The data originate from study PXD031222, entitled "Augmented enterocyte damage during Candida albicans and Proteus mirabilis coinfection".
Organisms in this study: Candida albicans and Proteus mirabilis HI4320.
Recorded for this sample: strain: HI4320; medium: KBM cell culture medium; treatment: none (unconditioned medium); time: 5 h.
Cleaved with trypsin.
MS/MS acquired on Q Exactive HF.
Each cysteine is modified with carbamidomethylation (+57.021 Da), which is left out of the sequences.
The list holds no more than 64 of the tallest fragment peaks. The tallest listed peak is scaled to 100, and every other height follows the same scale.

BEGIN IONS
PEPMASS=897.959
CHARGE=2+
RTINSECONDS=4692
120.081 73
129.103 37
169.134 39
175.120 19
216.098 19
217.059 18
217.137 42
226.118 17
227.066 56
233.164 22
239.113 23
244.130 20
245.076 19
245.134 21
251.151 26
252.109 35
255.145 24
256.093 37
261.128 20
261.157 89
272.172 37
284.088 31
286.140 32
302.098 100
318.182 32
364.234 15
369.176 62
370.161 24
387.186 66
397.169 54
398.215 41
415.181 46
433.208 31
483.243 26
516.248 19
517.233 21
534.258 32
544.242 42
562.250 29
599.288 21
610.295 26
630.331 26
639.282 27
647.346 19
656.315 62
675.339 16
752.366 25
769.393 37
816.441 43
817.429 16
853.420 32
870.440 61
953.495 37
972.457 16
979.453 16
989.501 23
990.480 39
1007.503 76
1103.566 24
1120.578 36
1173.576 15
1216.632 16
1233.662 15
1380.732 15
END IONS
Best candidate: EDGLFLLHTIGSNHNK, probability 99%
Modifications: none
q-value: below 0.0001
Species: Proteus mirabilis
Assigned peaks:
imm(F) 120.081
y1-H2O 129.103
b2-H2O 227.066
int(HT) 239.113
y2-NH3 244.130
b2 245.076
int(LH) 251.151
int(NH) 252.109
y2 261.157
b3-H2O 284.088
int(DGL) 286.140
b3 302.098
int(GLF) 318.182
int(LLH) 364.234
a4 387.186
b4-H2O 397.169
y3 398.215
b4 415.181
int(DGLF) 433.208
a5 534.258
b5-H2O 544.242
b5 562.250
y5 599.288
y6-NH3 639.282
y6 656.315
b6 675.339
y7-NH3 752.366
y7 769.393
y8-NH3 853.420
y8 870.440
y9-H2O 989.501
y9-NH3 990.480
y9 1007.503
y10-NH3 1103.566
y10 1120.578
y11-NH3 1216.632
y11 1233.662
y12 1380.732